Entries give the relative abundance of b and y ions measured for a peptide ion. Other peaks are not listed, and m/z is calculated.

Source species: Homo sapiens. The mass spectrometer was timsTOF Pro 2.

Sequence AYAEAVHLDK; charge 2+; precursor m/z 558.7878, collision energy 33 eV
235.108 [30.22%] "b2"
375.224 [39.53%] "y3"
512.283 [100.00%] "y4"
611.351 [46.51%] "y5"
682.388 [77.93%] "y6"
811.431 [11.63%] "y7"
882.468 [59.33%] "y8"
1045.531 [17.44%] "y9"

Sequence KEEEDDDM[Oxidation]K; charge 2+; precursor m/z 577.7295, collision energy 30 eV
294.148 [80.42%] "y2"
524.202 [21.74%] "y4"
639.229 [100.00%] "y5"
768.272 [56.54%] "y6"
861.311 [45.65%] "b7"
1026.357 [73.93%] "y8"

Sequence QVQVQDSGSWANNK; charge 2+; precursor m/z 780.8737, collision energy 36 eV
228.134 [15.30%] "b2"
356.193 [100.00%] "b3"
375.199 [29.42%] "y3"
446.236 [34.11%] "y4"
455.261 [27.05%] "b4"
583.320 [12.94%] "b5"
632.315 [60.01%] "y5"
719.347 [23.54%] "y6"
863.401 [31.76%] "y8"
978.428 [42.36%] "y9"
1106.486 [50.59%] "y10"
1205.555 [11.77%] "y11"
1333.613 [32.93%] "y12"

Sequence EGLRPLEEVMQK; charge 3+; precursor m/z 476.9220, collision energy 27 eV
275.171 [42.63%] "y2"
406.212 [88.53%] "y3"
487.255 [67.24%] "y8++"
505.280 [36.06%] "y4"
621.847 [70.51%] "y10++"
634.323 [40.99%] "y5"
650.358 [100.00%] "y11++"
666.393 [39.36%] "b6"
763.365 [60.64%] "y6"
795.436 [18.03%] "b7"
876.450 [16.39%] "y7"
924.479 [70.51%] "b8"
973.502 [42.63%] "y8"

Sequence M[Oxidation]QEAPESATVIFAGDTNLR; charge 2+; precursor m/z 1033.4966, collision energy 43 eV
276.101 [46.31%] "b2"
405.144 [53.66%] "b3"
476.181 [100.00%] "b4"
618.321 [21.06%] "y5"
675.342 [42.11%] "y6"
702.276 [28.42%] "b6"
746.379 [48.41%] "y7"
789.308 [23.16%] "b7"
860.345 [26.32%] "b8"
893.448 [10.53%] "y8"
961.393 [78.96%] "b9"
1006.532 [30.52%] "y9"
1173.546 [11.58%] "b11"
1206.648 [44.21%] "y11"

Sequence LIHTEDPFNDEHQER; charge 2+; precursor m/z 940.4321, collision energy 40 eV
364.234 [68.02%] "b3"
569.279 [100.00%] "y4"
594.325 [16.00%] "b5"
698.322 [48.00%] "y5"
709.352 [65.33%] "b6"
1171.513 [61.33%] "y9"

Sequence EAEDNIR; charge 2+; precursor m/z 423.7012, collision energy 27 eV
288.203 [30.88%] "y2"
402.246 [93.12%] "y3"
517.273 [100.00%] "y4"
646.315 [92.63%] "y5"
717.353 [33.81%] "y6"